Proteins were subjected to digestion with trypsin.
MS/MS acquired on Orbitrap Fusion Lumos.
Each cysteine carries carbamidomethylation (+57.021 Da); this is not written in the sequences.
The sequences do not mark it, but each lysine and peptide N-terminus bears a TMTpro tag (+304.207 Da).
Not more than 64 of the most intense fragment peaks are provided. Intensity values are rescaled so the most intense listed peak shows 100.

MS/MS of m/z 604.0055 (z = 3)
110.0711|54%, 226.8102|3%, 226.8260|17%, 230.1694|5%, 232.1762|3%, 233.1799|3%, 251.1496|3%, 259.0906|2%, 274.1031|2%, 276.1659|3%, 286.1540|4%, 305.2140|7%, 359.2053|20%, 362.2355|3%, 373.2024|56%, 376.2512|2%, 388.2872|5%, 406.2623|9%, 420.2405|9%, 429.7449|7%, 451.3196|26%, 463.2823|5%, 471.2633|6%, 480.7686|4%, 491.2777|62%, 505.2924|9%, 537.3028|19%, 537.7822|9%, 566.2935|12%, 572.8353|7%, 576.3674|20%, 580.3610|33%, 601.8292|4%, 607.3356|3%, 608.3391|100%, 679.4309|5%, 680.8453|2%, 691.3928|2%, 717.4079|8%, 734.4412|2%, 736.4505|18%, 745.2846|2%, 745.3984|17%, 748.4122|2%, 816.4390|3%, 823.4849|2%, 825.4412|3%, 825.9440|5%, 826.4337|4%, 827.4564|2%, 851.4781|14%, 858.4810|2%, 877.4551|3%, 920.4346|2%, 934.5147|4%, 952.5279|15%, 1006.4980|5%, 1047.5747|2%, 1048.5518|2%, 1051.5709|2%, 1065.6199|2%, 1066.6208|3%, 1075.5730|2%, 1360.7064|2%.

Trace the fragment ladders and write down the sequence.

With m/z 604.0055 and charge 3+, the precursor has a neutral mass of 1808.995 Da.

In the y series, reading runs from the C-terminus and begins at water plus a proton (19.018):
y1 451.3196: +432.3018 = K(+304.21)
y2 580.3610: +129.0414 = E
y3 679.4309: +99.0699 = V
y4 736.4505: +57.0196 = G
y5 851.4781: +115.0276 = D
y6 952.5279: +101.0498 = T
y7 1065.6199: +113.0920 = L/I
Final y -> MH+: 744.38 = a gap (residues unknown)

The b series is read from the N-terminus and starts from a proton (1.007):
b1 406.2623: +405.2550 = T with the terminal +304.21
b2 537.3028: +131.0405 = M
b3 608.3391: +71.0363 = A
b4 745.3984: +137.0593 = H
b5 858.4810: +113.0826 = L/I

Matched to TMAHLTDGVEK, 1808.995 Da calc. These steps cannot tell L from I.

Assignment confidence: high, 99%
Peak assignments: immonium H 110.0711, internal HL 251.1496, internal TDG 274.1031, intact tag 305.2140, b4++ 373.2024, b1 406.2623, b5++ 429.7449, y1 451.3196, b6-H2O++ 471.2633, b2 537.3028, b7++ 537.7822, b8++ 566.2935, y2 580.3610, b3 608.3391, y3 679.4309, a4 717.4079, y4 736.4505, b4 745.3984, y5 851.4781, b5 858.4810, y6-H2O 934.5147, y6 952.5279, y7 1065.6199